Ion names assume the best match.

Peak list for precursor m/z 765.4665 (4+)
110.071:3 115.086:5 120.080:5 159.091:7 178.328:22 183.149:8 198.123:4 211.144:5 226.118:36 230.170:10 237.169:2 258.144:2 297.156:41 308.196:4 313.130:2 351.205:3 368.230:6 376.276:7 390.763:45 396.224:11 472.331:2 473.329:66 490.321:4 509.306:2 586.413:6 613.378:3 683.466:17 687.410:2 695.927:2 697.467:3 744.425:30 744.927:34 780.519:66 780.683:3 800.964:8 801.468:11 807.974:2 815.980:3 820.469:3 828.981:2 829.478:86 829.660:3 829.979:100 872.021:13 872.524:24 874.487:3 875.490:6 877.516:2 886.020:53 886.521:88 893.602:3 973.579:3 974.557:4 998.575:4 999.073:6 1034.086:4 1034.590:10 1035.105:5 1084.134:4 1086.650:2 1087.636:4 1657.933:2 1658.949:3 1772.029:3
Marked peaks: 376.28 -> y1, 473.33 -> y2, 237.17 -> y2++, 586.41 -> y3, 683.47 -> y4, 780.52 -> y5, 390.76 -> y5++, 893.60 -> y6, 613.38 -> b9++, 744.43 -> b11++, 800.96 -> b12++, 829.48 -> b13++, 886.02 -> b14++, 998.58 -> b16++, 1034.09 -> b17++, 820.47 -> b13-H2O++, 183.15 -> int. PL-CO, 198.12 -> int. PQ-CO, 211.14 -> int. PL, 226.12 -> int. PQ, 297.16 -> int. PQA, 308.20 -> int. LPP, 396.22 -> int. GIPQ, 509.31 -> int. PQAVL, 120.08 -> immonium F, 230.17 -> whole tag, 744.93 -> b11++ iso1, 801.47 -> b12++ iso1, 829.98 -> b13++ iso1, 886.52 -> b14++ iso1, 999.07 -> b16++ iso1, 1034.59 -> b17++ iso1
Best hit: SLK[+229.1629]RPLEATFDLGIPQAVLPPLPK[+229.1629] 99%
Modified residues: a TMT 6/10/11-plex tag on K3 and a TMT 6/10/11-plex tag on K24 | Share of listed intensity explained: 83% | Bond coverage: 13 of 23 | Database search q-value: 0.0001 | Source protein: Muscleblind-like protein 1 (MBNL1, Q9NR56) | Observed mass: 3057.837 Da | Order not fixed by the main ion series: S1-T9, F10-D11, P15-Q16

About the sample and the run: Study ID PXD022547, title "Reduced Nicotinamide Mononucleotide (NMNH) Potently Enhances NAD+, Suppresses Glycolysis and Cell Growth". The biological source of the sample is Homo sapiens. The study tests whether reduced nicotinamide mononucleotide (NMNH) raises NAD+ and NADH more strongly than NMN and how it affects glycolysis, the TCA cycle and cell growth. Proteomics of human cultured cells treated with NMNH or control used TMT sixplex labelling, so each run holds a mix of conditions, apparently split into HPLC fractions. Recorded for this sample: material: cultured cells. Protease for the digest: trypsin. Mass spectrometer: Orbitrap Fusion Lumos. Fragmentation method: HCD.